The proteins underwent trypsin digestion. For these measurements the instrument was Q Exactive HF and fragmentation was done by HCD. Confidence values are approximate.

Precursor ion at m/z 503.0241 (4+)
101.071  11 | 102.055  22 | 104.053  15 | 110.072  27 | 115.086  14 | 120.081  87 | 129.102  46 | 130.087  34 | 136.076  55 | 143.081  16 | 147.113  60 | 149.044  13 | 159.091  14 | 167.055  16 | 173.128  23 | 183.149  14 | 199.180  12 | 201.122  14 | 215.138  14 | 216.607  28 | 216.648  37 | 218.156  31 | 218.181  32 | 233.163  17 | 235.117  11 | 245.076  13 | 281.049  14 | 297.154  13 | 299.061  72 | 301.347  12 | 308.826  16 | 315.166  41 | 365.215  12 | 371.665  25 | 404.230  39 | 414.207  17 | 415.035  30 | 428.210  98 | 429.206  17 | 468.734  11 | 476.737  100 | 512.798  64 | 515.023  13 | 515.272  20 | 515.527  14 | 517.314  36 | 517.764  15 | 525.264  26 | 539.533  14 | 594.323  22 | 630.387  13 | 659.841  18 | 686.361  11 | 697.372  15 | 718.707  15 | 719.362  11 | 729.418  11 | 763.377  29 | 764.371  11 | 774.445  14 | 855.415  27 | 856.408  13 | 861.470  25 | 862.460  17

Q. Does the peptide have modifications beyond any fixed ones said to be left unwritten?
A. Yes - oxidation on M1.

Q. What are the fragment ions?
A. y1 +K (147.113) | y3 +WA (404.230) | y4 +I (517.314) | y5 +I (630.387) | y7 +GS (774.445) | y8 +S (861.470) | b6^2 (371.665) | b7 +L (855.415) | b7^2 (428.210) | b8^2 +P (476.737) | b9^2 +P (525.264) | y1-H2O (129.102) | y1-NH3 (130.087) | y2-NH3 (201.122) | imm M (104.053) | imm H (110.072) | imm W (159.091)

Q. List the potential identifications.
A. M(ox)SHVRDLPPVSGSIIWAK
Match confidence: 0.90
Next best: -

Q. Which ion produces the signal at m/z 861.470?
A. What appears at m/z 861.470 is y8, namely the last 8 residues (SGSIIWAK), charge 1+.

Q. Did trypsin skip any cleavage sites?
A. The count is 1, after R5.

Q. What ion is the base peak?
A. The ion b8^2 accounts for m/z 476.737: the first 8 residues (MSHVRDLP), charge 2+.

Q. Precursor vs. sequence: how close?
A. The calculated m/z equals 503.0214; accordingly, the error equals +5.4 ppm.